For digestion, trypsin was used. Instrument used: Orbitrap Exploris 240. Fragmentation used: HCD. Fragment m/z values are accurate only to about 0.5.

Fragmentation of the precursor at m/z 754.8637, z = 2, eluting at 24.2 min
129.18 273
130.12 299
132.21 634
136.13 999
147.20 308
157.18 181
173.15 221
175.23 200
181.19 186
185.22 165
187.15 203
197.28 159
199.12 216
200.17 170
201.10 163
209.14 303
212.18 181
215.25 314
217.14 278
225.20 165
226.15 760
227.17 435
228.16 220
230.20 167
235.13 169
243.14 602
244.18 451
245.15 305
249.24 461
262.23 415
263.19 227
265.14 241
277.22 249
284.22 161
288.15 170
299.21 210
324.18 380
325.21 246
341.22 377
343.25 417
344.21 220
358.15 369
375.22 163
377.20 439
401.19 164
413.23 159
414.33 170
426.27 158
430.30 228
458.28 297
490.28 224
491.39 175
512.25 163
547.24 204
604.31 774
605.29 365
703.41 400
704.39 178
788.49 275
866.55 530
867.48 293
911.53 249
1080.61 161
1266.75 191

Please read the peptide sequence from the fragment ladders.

With m/z 754.8637 and charge 2+, the precursor has a neutral mass of 1507.713 Da.

y ladder from the C-terminus, baseline water + proton = 19.018:
y1 147.20: +128.18 = K/Q
y2 262.23: +115.03 = D
y3 377.20: +114.97 = D
y4 490.28: +113.08 = L/I
y5 547.24: +56.96 = G
y6 604.31: +57.07 = G
y7 703.41: +99.10 = V
y8 866.55: +163.14 = Y
y10 1080.61: +214.06 = tentatively D + V, or L/I + T, order unknown
y? 1266.75: +186.14 = tentatively W, or A + D, or E + G, or S + V, order unknown
From the last y ion up to MH+: 241.97 = tentatively E + L/I, or K/Q + N, order unknown

We read the b series from the N-terminus, starting from a proton (1.007):
b2 243.14: +242.13 = tentatively E + L/I, or K/Q + N, order unknown
b3 358.15: +115.01 = D

The complement of y 1080.61 lies 70.97 from b 358.15: A

Result: (242.13 Da)DA(214.06 Da)YVGGLDD(K/Q), incomplete where a mass is shown. L = Leu or Ile.

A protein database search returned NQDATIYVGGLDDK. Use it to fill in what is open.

NQ weighs 242.102, for the gap of 242.13.
TI weighs 214.132, for the gap of 214.06.
The whole peptide comes to 1507.715 Da, against 1507.713 measured.

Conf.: 0.99
Fragment ions: [(147.20, "y1"), (262.23, "y2"), (377.20, "y3"), (490.28, "y4"), (547.24, "y5"), (604.31, "y6"), (703.41, "y7"), (866.55, "y8"), (1080.61, "y10"), (1266.75, "y12"), (243.14, "b2"), (358.15, "b3"), (129.18, "y1-H2O"), (130.12, "y1-NH3"), (225.20, "b2-H2O"), (226.15, "b2-NH3"), (341.22, "b3-NH3"), (512.25, "b5-H2O"), (788.49, "b7-H2O"), (215.25, "a2"), (401.19, "a4"), (136.13, "Y immonium"), (605.29, "y6 13C"), (704.39, "y7 13C"), (867.48, "y8 13C")]